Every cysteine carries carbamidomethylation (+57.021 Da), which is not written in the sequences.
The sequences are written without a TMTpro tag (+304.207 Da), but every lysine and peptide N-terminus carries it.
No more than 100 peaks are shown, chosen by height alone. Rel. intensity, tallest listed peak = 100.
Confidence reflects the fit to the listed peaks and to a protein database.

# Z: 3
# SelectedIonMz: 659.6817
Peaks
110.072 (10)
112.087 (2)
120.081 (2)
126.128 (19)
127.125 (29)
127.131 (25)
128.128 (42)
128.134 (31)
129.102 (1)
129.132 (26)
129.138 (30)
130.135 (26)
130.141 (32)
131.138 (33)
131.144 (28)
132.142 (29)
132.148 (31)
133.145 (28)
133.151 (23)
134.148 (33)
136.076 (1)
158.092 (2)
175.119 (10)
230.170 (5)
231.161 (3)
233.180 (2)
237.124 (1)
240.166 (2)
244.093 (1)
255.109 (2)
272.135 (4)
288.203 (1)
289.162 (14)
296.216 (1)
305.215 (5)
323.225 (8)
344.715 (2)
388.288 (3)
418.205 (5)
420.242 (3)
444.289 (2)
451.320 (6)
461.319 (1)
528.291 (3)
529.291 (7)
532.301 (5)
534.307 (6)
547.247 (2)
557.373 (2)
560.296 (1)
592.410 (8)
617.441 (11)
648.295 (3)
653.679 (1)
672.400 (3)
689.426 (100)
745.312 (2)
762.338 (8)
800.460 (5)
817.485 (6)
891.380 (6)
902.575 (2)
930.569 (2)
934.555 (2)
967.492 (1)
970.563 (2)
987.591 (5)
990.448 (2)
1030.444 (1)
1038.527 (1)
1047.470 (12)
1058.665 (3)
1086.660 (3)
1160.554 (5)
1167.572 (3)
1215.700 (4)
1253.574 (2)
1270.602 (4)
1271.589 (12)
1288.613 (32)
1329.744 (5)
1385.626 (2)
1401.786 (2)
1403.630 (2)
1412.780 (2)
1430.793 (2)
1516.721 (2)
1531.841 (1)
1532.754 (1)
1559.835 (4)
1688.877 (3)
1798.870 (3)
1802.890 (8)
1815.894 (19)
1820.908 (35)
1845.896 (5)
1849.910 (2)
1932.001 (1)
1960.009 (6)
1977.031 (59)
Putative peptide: RLN[Deamidated]QIGVENTEENR - confident, 99%
Elemental formula: C75[13C]7H138N24[15N]2O30
Error: -0.8 ppm
Share of listed intensity explained: 81%
Backbone bonds with an ion: 13 of 13
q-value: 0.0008
Species: Python bivittatus
Neutral mass: 1976.023 Da
Order not fixed by the main ion series: none
Explained peaks:
y1	175.119
y2	289.162
y3	418.205
y4	547.247
y5	648.295
y6	762.338
y7	891.380
y8	990.448
y9	1047.470
y10	1160.554
y11	1288.613
y12	1403.630
y13	1516.721
b1	461.319
b1²⁺	231.161
b3	689.426
b4	817.485
b5	930.569
b6	987.591
b7	1086.660
b8	1215.700
b9	1329.744
b10	1430.793
b11	1559.835
b12	1688.877
y1-NH3	158.092
y2-NH3	272.135
y6-NH3	745.312
y9-NH3	1030.444
y11-H2O	1270.602
y11-NH3	1271.589
y12-H2O	1385.626
b2-NH3	557.373
b3-NH3	672.400
b4-NH3	800.460
b6-NH3	970.563
b10-H2O	1412.780
a5	902.575
a7	1058.665
a11	1531.841
parent-H2O³⁺	653.679
parent	1977.031
N[Deamidated]Q internal	244.093
Imm-R-NH3	112.087
whole tag	305.215
tag reporter	126.128
tag reporter	127.125
tag reporter	127.131
tag reporter	128.128
tag reporter	128.134
tag reporter	129.132
tag reporter	129.138
tag reporter	130.135
tag reporter	130.141
tag reporter	131.138
tag reporter	131.144
tag reporter	132.142
tag reporter	132.148
tag reporter	133.145
tag reporter	133.151
tag reporter	134.148

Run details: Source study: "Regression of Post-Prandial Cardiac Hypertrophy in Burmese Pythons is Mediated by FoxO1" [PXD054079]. The sample analysed here came from Python bivittatus. Recorded for this sample: material: heart ventricle tissue; mixed: pooled feeding timepoints (TMT multiplex). The protease used was trypsin. Instrument | Q Exactive HF-X. Multiply charged fragments may be listed at their singly charged m/z, since the data were charge-deconvoluted.